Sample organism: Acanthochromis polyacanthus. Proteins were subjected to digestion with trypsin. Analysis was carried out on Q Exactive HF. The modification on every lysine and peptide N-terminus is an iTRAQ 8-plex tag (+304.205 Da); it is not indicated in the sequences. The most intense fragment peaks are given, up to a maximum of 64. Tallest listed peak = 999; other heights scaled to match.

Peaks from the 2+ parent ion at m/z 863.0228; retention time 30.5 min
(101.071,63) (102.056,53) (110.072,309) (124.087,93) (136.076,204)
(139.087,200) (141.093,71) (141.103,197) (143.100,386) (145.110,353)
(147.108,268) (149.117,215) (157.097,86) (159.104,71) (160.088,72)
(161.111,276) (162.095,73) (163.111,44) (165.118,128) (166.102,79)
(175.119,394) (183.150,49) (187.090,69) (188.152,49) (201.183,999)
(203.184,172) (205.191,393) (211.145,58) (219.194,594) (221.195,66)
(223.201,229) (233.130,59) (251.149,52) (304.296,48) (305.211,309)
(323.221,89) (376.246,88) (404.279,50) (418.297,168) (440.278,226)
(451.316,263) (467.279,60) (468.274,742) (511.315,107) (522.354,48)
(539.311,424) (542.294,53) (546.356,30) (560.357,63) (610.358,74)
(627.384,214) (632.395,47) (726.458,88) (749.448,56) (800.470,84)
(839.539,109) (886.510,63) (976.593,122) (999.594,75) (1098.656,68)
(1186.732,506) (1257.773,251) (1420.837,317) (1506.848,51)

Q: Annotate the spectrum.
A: 102.056 -> imm. E, 110.072 -> imm. H, 136.076 -> imm. Y, 175.119 -> y1, 305.211 -> intact tag, 440.278 -> a1, 468.274 -> b1, 511.315 -> a2, 539.311 -> b2, 560.357 -> int. PLHLV, 610.358 -> y5-NH3, 627.384 -> y5, 726.458 -> y6, 749.448 -> b4, 839.539 -> y7, 886.510 -> b5, 976.593 -> y8, 999.594 -> b6, 1098.656 -> b7, 1186.732 -> y10, 1257.773 -> y11

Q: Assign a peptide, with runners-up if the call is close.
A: YAPLHLVPLIER (firm, 99%)

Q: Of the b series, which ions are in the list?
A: b1, b2, b4, b5, b6 and b7.

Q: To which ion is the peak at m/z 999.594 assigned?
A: m/z 999.594 is labelled b6, which refers to the first 6 residues (YAPLHL), charge 1+.

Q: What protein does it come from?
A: Cytoplasmic FMR1-interacting protein (A0A3Q1ETK9), residues 1053 to 1064; the same sequence is also encoded elsewhere (other genes: 1).

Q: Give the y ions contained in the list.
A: y1, y5, y6, y7, y8, y10 and y11.